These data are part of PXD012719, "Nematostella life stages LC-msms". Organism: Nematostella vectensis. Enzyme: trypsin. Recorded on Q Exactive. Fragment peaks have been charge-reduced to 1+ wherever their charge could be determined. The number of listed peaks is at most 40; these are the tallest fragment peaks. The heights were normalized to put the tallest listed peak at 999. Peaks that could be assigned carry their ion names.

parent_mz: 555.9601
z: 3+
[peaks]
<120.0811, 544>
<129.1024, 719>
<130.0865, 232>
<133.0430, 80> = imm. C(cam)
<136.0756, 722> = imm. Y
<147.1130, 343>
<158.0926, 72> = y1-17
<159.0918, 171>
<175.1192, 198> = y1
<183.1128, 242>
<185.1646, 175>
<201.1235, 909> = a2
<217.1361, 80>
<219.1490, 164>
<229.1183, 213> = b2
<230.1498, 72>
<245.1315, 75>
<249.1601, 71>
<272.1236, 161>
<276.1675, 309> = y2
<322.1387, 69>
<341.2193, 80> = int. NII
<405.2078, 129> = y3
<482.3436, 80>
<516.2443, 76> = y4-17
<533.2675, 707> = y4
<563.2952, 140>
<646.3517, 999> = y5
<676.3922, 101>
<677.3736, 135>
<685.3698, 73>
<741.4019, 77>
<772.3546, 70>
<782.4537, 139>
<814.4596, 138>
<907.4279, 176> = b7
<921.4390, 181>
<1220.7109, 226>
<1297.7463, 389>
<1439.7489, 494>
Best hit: LDKYIC(+57.02)NIIQETR
Estimated probability: 99%
Mods: carbamidomethylation on C6
Monoisotopic mass: 1664.8556 Da
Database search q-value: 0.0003
From protein: Replication protein A subunit (NEMVEDRAFT_v1g171280, A7SJL0)
Protein's organism: Nematostella vectensis
Observed mass: 1664.858 Da
Order not shown by the fragments: L1-D2, K3-N7